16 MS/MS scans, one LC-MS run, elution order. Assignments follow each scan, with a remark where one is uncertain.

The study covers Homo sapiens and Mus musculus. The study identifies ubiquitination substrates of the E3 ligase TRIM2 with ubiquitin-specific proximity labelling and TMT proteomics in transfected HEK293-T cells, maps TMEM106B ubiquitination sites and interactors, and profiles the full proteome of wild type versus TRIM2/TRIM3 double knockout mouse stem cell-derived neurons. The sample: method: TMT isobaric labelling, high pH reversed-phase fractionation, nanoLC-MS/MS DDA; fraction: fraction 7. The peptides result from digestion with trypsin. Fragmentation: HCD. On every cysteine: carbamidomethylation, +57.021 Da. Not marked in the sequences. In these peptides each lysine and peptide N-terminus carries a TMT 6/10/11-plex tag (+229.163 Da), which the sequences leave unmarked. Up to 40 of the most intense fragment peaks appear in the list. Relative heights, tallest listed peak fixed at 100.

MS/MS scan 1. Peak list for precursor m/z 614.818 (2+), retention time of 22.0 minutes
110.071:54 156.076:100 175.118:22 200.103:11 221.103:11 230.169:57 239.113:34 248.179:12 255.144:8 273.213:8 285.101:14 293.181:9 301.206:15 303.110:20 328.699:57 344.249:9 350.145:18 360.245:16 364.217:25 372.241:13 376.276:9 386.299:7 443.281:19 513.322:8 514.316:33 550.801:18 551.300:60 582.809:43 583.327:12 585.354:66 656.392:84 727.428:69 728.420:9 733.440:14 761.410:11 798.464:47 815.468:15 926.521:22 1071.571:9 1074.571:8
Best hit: AAAAAAAAQM[Oxidation]H
Match confidence: 99%
Mods: oxidation on M10 | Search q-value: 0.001
Ion assignments: {"y1": 156.076, "y2": 303.110, "b1": 301.206, "b2": 372.241, "b3": 443.281, "b4": 514.316, "b5": 585.354, "b6": 656.392, "b7": 727.428, "b8": 798.464, "b9": 926.521, "y2-CH4SO": 239.113, "y2-H2O": 285.101, "a1": 273.213, "a2": 344.249, "int. AQ": 200.103, "imm H": 110.071, "intact tag": 230.169}

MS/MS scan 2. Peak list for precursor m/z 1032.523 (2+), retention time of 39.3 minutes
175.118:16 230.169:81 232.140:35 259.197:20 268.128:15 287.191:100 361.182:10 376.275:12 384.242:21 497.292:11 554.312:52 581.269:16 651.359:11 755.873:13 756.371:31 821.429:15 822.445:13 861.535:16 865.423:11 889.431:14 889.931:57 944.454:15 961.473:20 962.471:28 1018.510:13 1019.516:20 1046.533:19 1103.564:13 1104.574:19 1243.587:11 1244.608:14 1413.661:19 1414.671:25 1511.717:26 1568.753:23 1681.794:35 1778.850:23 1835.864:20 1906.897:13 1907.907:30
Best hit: GPP[Oxidation]GPP[Oxidation]GPQGPP[Oxidation]GIGYEGR
Match confidence: 70%
Ion assignments: {"y1": 175.118, "y2": 232.140, "y3": 361.182, "y5": 581.269, "y9": 961.473, "y10": 1018.510, "y12": 1243.587, "y14": 1413.661, "y15++": 755.873, "y18++": 889.431, "b1": 287.191, "b2": 384.242, "b3": 497.292, "b4": 554.312, "b5": 651.359, "b7": 821.429, "b9": 1046.533, "b10": 1103.564, "y9-NH3": 944.454, "a1": 259.197, "int. PP[Oxidation]G": 268.128, "intact tag": 230.169, "y14 13C": 1414.671}

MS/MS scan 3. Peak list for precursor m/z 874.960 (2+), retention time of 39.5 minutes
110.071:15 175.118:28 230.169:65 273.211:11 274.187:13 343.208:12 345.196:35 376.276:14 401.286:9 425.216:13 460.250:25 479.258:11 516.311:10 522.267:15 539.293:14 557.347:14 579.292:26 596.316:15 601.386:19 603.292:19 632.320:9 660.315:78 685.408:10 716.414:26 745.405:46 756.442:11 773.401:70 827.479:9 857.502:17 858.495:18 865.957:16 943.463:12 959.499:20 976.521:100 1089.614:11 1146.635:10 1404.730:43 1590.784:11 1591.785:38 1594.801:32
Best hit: DGSNGIP[Oxidation]GPIGPP[Oxidation]GPR
Match confidence: 70%
Ion assignments: {"y1": 175.118, "y5": 539.293, "y6": 596.316, "y10": 976.521, "y11": 1089.614, "y12": 1146.635, "y15": 1404.730, "b1": 345.196, "b4": 603.292, "b5": 660.315, "b6": 773.401, "b8": 943.463, "y4-NH3": 425.216, "y5-NH3": 522.267, "y6-NH3": 579.292, "y10-NH3": 959.499, "a5": 632.320, "a6": 745.405, "precursor-H2O++": 865.957, "intact tag": 230.169}

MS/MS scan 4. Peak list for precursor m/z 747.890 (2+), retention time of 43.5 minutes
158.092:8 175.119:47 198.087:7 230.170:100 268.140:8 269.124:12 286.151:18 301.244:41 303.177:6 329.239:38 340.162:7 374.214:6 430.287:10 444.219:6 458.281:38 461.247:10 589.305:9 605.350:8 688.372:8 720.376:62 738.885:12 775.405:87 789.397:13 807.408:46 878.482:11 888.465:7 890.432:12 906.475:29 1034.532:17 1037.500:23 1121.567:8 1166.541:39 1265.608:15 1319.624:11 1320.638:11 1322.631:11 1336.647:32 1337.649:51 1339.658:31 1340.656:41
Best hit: VEFDSVQSAQR
Match confidence: 99%
Mods: only the fixed ones | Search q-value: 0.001
Ion assignments: {"y1": 175.119, "y2": 303.177, "y3": 374.214, "y4": 461.247, "y5": 589.305, "y6": 688.372, "y7": 775.405, "y8": 890.432, "y9": 1037.500, "y10": 1166.541, "b1": 329.239, "b2": 458.281, "b3": 605.350, "b4": 720.376, "b5": 807.408, "b6": 906.475, "b7": 1034.532, "b8": 1121.567, "y1-NH3": 158.092, "y2-NH3": 286.151, "y4-NH3": 444.219, "b5-H2O": 789.397, "b6-H2O": 888.465, "a1": 301.244, "a2": 430.287, "a6": 878.482, "precursor-H2O++": 738.885, "intact tag": 230.170}

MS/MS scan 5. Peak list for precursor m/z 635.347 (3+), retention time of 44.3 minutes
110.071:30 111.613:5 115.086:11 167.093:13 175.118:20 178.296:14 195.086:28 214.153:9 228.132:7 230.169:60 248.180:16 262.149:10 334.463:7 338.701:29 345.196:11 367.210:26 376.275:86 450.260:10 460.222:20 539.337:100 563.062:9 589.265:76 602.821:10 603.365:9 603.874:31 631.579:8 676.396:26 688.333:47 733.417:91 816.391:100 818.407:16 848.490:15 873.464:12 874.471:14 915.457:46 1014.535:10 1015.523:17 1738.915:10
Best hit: DDEVQVVRGHYK as its M+1 isotope
Match confidence: 90%
Mods: only the fixed ones | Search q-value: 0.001
Ion assignments: {"y1": 376.275, "y2": 539.337, "y3": 676.396, "y3++": 338.701, "y4": 733.417, "y4++": 367.210, "b1": 345.196, "b2": 460.222, "b3": 589.265, "b4": 688.333, "b5": 816.391, "b6": 915.457, "b7": 1014.535, "int. GH-CO": 167.093, "int. GH": 195.086, "int. VQ": 228.132, "imm H": 110.071, "intact tag": 230.169}

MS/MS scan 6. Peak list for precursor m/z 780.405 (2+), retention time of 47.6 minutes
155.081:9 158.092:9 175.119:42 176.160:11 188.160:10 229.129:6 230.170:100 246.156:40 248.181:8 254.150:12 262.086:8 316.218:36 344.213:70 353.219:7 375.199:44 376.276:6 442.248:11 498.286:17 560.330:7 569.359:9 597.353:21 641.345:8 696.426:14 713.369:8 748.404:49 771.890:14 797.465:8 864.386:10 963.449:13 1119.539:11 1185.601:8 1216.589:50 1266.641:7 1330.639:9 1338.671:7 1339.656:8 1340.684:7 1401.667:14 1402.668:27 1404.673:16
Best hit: NPGVVTCLDEAR
Match confidence: 99%
Mods: only the fixed ones | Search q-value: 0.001
Ion assignments: {"y1": 175.119, "y2": 246.156, "y3": 375.199, "y7": 864.386, "y8": 963.449, "y10": 1119.539, "y11": 1216.589, "b1": 344.213, "b3": 498.286, "b4": 597.353, "b5": 696.426, "b6": 797.465, "b9": 1185.601, "y1-NH3": 158.092, "y2-NH3": 229.129, "a1": 316.218, "a4": 569.359, "precursor-NH3++": 771.890, "int. PG": 155.081, "int. PGV": 254.150, "int. TC": 262.086, "int. PGVV": 353.219, "intact tag": 230.170}

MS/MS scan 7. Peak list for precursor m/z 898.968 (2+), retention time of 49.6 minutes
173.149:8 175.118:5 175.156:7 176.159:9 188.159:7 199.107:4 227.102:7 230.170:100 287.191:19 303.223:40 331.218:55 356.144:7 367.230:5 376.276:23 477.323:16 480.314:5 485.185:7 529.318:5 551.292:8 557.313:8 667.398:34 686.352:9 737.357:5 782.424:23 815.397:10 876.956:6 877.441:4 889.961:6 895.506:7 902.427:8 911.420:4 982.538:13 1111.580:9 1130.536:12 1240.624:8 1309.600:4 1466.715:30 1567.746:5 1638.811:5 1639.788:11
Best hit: TPEEESIDW[Trp->Kynurenin]TK
Match confidence: 90%
Mods: oxidation to kynurenine on W9 | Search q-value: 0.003 | Protein's organism: Mus musculus
Ion assignments: {"y1": 376.276, "y2": 477.323, "y3": 667.398, "y4": 782.424, "y5": 895.506, "y6": 982.538, "y7": 1111.580, "y8": 1240.624, "y10": 1466.715, "b1": 331.218, "b3": 557.313, "b4": 686.352, "b5": 815.397, "b6": 902.427, "b8": 1130.536, "a1": 303.223, "a3": 529.318, "precursor-H2O++": 889.961, "int. PE-CO": 199.107, "int. PE": 227.102, "int. PEE": 356.144, "int. PEEE": 485.185, "intact tag": 230.170}

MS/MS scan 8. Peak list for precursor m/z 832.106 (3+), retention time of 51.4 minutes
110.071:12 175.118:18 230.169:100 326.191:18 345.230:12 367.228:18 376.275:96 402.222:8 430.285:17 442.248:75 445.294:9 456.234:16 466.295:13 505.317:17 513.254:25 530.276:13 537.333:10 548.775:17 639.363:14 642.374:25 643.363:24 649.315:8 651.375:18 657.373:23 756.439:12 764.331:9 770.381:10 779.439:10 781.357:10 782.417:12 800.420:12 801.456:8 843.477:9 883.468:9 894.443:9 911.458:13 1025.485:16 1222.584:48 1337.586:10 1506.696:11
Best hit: GDQLLSVN[Deamidated]GVSVEGEHHEK as its M+1 isotope
Match confidence: 90%
Mods: deamidation on N8
Ion assignments: {"y1": 376.275, "y2": 505.317, "y3": 642.374, "y4": 779.439, "b2": 402.222, "b3": 530.276, "b4": 643.363, "b5": 756.439, "b6": 843.477, "b3-NH3": 513.254, "imm H": 110.071, "intact tag": 230.169}

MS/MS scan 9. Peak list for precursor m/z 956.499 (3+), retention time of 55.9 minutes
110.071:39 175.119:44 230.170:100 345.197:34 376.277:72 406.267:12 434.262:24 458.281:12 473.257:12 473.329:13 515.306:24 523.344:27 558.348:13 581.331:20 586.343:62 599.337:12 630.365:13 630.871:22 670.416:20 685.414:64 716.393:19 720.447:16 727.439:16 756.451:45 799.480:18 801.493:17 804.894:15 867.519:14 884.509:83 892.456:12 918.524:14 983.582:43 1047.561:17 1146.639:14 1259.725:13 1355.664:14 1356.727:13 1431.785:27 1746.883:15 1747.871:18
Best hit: DLGAVAQVHAEN[Deamidated]GDIVEEEQKR as its M+1 isotope
Match confidence: 90%
Mods: deamidation on N12 | Protein's organism: Mus musculus
Ion assignments: {"y1": 175.119, "y5": 918.524, "y6": 1047.561, "y7": 1146.639, "y8": 1259.725, "y8++": 630.365, "y10": 1431.785, "y10++": 716.393, "y13": 1746.883, "b1": 345.197, "b2": 458.281, "b3": 515.306, "b4": 586.343, "b5": 685.414, "b6": 756.451, "b7": 884.509, "b8": 983.582, "y9-H2O": 1356.727, "a4": 558.348, "imm H": 110.071, "intact tag": 230.170, "y8++ 13C": 630.871}

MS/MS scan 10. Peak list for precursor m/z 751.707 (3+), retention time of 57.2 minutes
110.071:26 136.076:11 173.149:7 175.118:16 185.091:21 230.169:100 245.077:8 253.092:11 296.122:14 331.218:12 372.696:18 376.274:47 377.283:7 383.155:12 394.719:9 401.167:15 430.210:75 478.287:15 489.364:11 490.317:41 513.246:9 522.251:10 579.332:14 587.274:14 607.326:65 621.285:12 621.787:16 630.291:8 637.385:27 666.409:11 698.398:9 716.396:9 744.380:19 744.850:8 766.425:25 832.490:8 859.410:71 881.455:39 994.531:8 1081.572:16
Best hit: TFEHDPSESIDEFNK
Match confidence: 99%
Mods: only the fixed ones | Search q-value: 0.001
Ion assignments: {"y1": 376.274, "y2": 490.317, "y3": 637.385, "y4": 766.425, "y5": 881.455, "y6": 994.531, "y7": 1081.572, "b1": 331.218, "b2": 478.287, "b3": 607.326, "b4": 744.380, "b4++": 372.696, "b5": 859.410, "b5++": 430.210, "b7++": 522.251, "b9++": 630.291, "b7-H2O++": 513.246, "b9-H2O++": 621.285, "a3": 579.332, "int. PS": 185.091, "int. DE": 245.077, "int. HD": 253.092, "int. PSES": 401.167, "imm H": 110.071, "intact tag": 230.169, "b9-H2O++ 13C": 621.787}

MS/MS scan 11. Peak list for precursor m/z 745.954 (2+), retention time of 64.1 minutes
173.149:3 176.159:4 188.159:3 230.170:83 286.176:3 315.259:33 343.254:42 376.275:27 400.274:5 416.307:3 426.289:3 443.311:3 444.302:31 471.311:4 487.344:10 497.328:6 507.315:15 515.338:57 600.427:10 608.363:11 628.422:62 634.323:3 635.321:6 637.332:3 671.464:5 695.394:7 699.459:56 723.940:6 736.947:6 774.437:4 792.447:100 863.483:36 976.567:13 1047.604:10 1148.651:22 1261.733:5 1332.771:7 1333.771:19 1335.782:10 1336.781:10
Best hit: ITALAPSTMK
Match confidence: 99%
Mods: only the fixed ones | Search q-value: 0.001
Ion assignments: {"y1": 376.275, "y2": 507.315, "y3": 608.363, "y4": 695.394, "y5": 792.447, "y6": 863.483, "y7": 976.567, "y8": 1047.604, "y9": 1148.651, "b1": 343.254, "b2": 444.302, "b3": 515.338, "b4": 628.422, "b5": 699.459, "y5-H2O": 774.437, "b2-H2O": 426.289, "b3-H2O": 497.328, "a1": 315.259, "a2": 416.307, "a3": 487.344, "a4": 600.427, "a5": 671.464, "precursor-H2O++": 736.947, "int. TAL": 286.176, "intact tag": 230.170}

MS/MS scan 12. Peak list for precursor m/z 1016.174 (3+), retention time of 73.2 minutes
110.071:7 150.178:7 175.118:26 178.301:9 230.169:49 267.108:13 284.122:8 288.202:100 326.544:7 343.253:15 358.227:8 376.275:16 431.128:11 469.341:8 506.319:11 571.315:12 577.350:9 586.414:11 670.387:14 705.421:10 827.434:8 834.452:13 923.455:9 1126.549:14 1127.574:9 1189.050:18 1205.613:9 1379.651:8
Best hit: LYAQEYEFEADEDKADVPADIR as its M+1 isotope
Match confidence: 90%
Mods: only the fixed ones | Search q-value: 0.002
Ion assignments: {"y1": 175.118, "y2": 288.202, "y5": 571.315, "y6": 670.387, "b1": 343.253, "b2": 506.319, "b3": 577.350, "b4": 705.421, "b5": 834.452, "b7": 1126.549, "b20++": 1379.651, "int. PAD": 284.122, "intact tag": 230.169}

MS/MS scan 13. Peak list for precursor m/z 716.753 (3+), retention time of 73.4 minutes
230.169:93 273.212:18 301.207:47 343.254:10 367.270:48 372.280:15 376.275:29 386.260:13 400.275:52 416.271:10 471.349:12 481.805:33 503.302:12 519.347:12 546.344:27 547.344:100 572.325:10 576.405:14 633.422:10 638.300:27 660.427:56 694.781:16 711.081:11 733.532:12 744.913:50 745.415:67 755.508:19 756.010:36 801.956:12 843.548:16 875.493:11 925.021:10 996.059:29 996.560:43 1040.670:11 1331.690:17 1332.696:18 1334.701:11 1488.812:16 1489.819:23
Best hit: AVFIPAGWDNDKK
Match confidence: 99%
Mods: only the fixed ones | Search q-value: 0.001
Ion assignments: {"y1": 376.275, "y2": 733.532, "y2++": 367.270, "y4++": 481.805, "y9": 1488.812, "y9++": 744.913, "b1": 301.207, "b2": 400.275, "b3": 547.344, "b4": 660.427, "y3-NH3++": 416.271, "a1": 273.212, "a2": 372.280, "a3": 519.347, "precursor-NH3+++": 711.081, "intact tag": 230.169, "y9++ 13C": 745.415, "y9 13C": 1489.819}

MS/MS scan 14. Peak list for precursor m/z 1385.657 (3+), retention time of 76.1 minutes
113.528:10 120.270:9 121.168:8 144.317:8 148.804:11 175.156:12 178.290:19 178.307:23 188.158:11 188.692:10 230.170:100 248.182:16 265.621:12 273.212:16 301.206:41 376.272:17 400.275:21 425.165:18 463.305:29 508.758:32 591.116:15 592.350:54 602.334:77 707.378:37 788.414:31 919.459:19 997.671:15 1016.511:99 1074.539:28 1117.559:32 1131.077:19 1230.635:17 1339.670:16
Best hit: AVSDWIDEQEKGN[Deamidated]SELSEAENMDTPPDDESK as its M+1 isotope
Match confidence: 50%
Other contenders: AVSDWIDEQEKGNSELSEAENMDTPPDDESK as its M+2 isotope (prob. 20%); AVSDWIDEQ[Deamidated]EKGNSELSEAENMDTPPDDESK as its M+1 isotope (prob. 15%); AVSDWIDEQEKGNSELSEAEN[Deamidated]MDTPPDDESK as its M+1 isotope (prob. 5%)
Protein's organism: Mus musculus
Ion assignments (top candidate): {"y1": 376.272, "y2": 463.305, "y3": 592.350, "y4": 707.378, "y6": 919.459, "y7++": 508.758, "y8": 1117.559, "b1": 301.206, "b2": 400.275, "b4": 602.334, "b5": 788.414, "b7": 1016.511, "b15++": 1074.539, "b16++": 1131.077, "a1": 273.212, "int. PPDD": 425.165, "intact tag": 230.170}

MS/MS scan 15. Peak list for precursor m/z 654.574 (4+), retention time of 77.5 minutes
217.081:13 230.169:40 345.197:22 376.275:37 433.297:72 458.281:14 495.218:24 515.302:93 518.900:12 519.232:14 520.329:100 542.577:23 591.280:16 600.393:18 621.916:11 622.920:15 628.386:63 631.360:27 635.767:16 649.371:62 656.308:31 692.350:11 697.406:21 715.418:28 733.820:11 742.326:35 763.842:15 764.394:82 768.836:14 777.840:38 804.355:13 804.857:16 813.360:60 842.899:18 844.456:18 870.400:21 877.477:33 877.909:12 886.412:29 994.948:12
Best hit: DLGLSESGEDVNAAILDESGK plus a calcium ion in place of two protons (+37.947 Da), site not determined
Match confidence: 90%
Ion assignments: {"y1": 376.275, "y2": 433.297, "y3": 520.329, "y4": 649.371, "y5": 764.394, "y6": 877.477, "y14++": 842.899, "y15++": 886.412, "b1": 345.197, "b2": 458.281, "b3": 515.302, "b4": 628.386, "b5": 715.418, "b6": 844.456, "y4-H2O": 631.360, "y15-NH3++": 877.909, "b5-H2O": 697.406, "a4": 600.393, "int. SE": 217.081, "intact tag": 230.169}

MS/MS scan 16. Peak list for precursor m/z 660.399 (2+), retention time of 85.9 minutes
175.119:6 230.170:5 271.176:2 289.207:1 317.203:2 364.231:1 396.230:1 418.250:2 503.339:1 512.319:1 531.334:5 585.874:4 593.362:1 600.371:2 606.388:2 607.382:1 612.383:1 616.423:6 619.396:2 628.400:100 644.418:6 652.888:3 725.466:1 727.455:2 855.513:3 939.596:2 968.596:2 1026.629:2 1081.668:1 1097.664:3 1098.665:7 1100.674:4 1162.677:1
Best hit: STLIM[Oxidation]QLLR
Match confidence: 85%
Mods: oxidation on M5 | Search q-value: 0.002
Ion assignments: {"y1": 175.119, "b1": 317.203, "b2": 418.250, "b3": 531.334, "b4": 644.418, "y2-NH3": 271.176, "y4-NH3": 512.319, "y5-CH4SO": 612.383, "y6-CH4SO": 725.466, "y8-CH4SO": 939.596, "b5-CH4SO": 727.455, "b6-CH4SO": 855.513, "b7-CH4SO": 968.596, "a1": 289.207, "a3": 503.339, "a4": 616.423, "precursor-CH4SO++": 628.400, "intact tag": 230.170}